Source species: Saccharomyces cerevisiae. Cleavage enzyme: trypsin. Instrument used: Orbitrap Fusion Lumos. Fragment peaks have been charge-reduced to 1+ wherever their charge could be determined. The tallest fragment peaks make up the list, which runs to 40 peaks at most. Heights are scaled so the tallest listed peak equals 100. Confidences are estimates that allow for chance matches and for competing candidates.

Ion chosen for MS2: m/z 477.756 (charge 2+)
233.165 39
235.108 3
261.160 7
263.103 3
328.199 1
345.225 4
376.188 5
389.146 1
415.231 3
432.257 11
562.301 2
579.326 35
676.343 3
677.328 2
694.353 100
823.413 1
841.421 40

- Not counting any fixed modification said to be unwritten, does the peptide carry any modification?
  The answer is no.

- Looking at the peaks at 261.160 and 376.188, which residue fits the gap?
  The step is 115.028; aspartate (D) has residue mass 115.027 and matches it.

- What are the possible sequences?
  LFDFSGLR, probability 99%

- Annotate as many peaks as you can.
  345.23: y3; 432.26: y4; 579.33: y5; 694.35: y6; 841.42: y7; 261.16: b2; 376.19: b3; 328.20: y3-NH3; 415.23: y4-NH3; 562.30: y5-NH3; 676.34: y6-H2O; 677.33: y6-NH3; 823.41: y7-H2O; 233.17: a2; 235.11: internal FS; 263.10: internal FD

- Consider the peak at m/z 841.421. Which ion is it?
  m/z 841.421: y7, the last 7 residues (FDFSGLR), charge 1+.

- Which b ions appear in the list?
  b2 and b3.

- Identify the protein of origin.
  ARF guanine-nucleotide exchange factor 2 (GEA2, P39993), residues 630 to 637.